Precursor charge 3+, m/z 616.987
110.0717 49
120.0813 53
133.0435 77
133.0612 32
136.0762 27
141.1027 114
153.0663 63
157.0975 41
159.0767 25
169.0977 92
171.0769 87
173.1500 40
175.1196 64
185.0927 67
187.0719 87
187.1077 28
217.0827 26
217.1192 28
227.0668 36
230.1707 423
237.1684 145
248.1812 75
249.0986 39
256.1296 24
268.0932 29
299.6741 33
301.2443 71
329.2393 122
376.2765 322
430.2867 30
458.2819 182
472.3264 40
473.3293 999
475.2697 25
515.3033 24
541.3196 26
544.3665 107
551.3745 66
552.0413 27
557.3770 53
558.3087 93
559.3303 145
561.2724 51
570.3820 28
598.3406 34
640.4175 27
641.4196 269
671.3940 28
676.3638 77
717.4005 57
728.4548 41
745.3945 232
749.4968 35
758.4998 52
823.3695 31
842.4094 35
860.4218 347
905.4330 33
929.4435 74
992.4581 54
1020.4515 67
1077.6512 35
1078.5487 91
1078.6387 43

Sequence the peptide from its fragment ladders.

For precursor m/z 616.987 and charge 3+: neutral mass 1847.939 Da.

Take water plus a proton (19.018) as the start and read the y series from the C-terminus:
y1 376.2765: +357.2587 = K(+229.16)
y2 473.3293: +97.0528 = P
y3 544.3665: +71.0372 = A
y4 641.4196: +97.0531 = P
y5 728.4548: +87.0352 = S
Mass difference, last y ion to MH+: 1120.49 = residues not identified by this step

The b series goes from the N-terminus, and its starting value is a proton (1.007):
b1 329.2393: +328.2320 = V with the terminal +229.16
b2 458.2819: +129.0426 = E
b3 559.3303: +101.0484 = T
b 745.3945: +186.0642 = a gap that may be W, or A + D, or E + G (this step gives no order)
b 860.4218: +115.0273 = tentatively D
b 1020.4515: +160.0297 = C(+57.02)

Across the two ladders, b 1020.4515 to the complement of y 728.4548: 101.05 = T

These singly charged ions give only part of the sequence: [TMT6plex]-VET<186.0642><115.0273>C[Carbamidomethyl]TSPAPK[TMT6plex].

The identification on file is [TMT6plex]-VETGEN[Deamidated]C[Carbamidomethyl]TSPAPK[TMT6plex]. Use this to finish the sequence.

- GE: calculated 186.064, observed 186.0642
- N[Deamidated]: calculated 115.027, observed 115.0273
Whole peptide: calculated 1847.934 Da, measured 1847.939.

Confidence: very high, 99%
Explained peaks: 133.0435 C(cam) immonium | 141.1027 internal-PA-28 | 157.0975 internal-SP-28 | 159.0767 internal-TG | 169.0977 internal-PA | 185.0927 internal-SP | 187.0719 internal-GE | 230.1707 intact tag | 237.1684 y2^2 | 256.1296 internal-SPA | 301.2443 a1 | 329.2393 b1 | 376.2765 y1 | 430.2867 a2 | 458.2819 b2 | 473.3293 y2 | 541.3196 b3-18 | 544.3665 y3 | 559.3303 b3 | 598.3406 b4-18 | 641.4196 y4 | 717.4005 a5 | 728.4548 y5 | 745.3945 b5 | 842.4094 b6-18 | 860.4218 b6 | 992.4581 a7 | 1020.4515 b7